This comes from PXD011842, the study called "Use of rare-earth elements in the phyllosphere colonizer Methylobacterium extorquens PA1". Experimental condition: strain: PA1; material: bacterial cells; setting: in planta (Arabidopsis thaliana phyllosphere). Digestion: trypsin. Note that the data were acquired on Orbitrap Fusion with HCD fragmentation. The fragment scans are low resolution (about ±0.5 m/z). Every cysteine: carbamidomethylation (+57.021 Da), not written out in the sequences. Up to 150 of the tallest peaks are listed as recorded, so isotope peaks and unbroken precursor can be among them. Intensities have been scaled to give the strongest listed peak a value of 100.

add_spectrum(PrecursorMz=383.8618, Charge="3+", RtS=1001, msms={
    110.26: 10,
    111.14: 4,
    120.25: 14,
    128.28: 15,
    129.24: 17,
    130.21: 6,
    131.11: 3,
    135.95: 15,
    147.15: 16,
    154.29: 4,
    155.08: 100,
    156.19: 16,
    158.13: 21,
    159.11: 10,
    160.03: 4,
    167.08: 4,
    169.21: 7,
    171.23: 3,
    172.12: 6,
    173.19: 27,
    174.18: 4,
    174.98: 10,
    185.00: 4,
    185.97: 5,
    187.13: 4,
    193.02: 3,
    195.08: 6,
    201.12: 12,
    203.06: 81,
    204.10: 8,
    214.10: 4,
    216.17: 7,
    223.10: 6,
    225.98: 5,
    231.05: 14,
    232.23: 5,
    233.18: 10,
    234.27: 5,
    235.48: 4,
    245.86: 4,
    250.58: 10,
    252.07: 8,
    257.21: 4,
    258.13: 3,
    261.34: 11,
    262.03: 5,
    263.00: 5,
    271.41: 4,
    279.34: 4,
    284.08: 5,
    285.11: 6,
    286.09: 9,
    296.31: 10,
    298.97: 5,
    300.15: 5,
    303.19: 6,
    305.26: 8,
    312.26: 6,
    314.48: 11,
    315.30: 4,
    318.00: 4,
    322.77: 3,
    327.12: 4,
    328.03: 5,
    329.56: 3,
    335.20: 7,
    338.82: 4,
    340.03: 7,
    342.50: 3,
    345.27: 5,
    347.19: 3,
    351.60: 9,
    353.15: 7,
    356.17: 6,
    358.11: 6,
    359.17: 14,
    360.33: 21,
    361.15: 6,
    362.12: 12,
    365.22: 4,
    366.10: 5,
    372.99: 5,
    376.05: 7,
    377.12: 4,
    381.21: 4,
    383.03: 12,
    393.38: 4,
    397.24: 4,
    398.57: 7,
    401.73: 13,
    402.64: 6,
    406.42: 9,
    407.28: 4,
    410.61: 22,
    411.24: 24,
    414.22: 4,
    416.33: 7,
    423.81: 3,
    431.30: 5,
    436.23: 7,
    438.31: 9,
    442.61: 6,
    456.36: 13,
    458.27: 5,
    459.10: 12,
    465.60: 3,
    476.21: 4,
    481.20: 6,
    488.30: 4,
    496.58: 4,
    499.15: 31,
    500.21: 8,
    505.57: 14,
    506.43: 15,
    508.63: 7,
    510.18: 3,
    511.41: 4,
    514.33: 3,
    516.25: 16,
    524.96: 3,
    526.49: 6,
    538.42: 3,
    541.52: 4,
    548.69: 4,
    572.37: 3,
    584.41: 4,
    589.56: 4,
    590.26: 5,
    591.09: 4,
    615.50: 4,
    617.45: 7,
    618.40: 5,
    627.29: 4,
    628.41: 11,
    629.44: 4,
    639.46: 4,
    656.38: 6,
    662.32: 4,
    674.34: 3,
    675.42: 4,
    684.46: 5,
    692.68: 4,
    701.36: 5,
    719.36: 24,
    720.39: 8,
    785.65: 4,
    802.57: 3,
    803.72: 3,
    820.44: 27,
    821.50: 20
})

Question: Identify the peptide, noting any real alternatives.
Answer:
1. VMVTGYHGTGK, probability 0.99

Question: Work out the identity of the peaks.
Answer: 135.95 = imm(Y); 147.15 = y1; 203.06 = a2; 231.05 = b2; 305.26 = y3; 360.33 = y7++; 362.12 = y4; 410.61 = y8++; 431.30 = b4; 488.30 = b5; 499.15 = y5; 500.21 = y5 M+1; 662.32 = y6; 719.36 = y7; 720.39 = y7 M+1; 820.44 = y8